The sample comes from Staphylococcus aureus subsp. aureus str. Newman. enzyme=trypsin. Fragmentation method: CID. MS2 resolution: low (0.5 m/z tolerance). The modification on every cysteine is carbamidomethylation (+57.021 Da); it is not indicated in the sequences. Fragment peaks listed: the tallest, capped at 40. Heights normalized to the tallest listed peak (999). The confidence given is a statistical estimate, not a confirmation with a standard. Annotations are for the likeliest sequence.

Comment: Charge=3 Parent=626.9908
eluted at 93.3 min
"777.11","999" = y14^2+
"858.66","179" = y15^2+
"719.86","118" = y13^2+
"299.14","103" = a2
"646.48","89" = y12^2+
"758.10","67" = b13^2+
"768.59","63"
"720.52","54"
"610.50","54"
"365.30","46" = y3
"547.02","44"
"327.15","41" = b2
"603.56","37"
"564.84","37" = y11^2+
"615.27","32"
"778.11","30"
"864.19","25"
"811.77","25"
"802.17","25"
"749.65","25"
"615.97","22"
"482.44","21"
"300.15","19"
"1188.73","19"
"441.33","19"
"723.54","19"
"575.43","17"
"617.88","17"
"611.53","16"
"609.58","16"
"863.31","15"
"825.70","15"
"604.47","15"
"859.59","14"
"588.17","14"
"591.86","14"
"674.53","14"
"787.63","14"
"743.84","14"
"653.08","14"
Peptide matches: {"YYNFYGVGALDK[Label:13C(6)15N(2)]DPIK[Label:13C(6)15N(2)]": "99%"}
Molecular formula: C77[13C]12H127N15[15N]4O25
Calculated mass: 1877.9534 Da
Bonds covered: 6 of 15
Protein match: Mannosyl-glycoprotein endo-beta-N-acetylglucosamidase (NWMN_1667, A0A0H3KH72)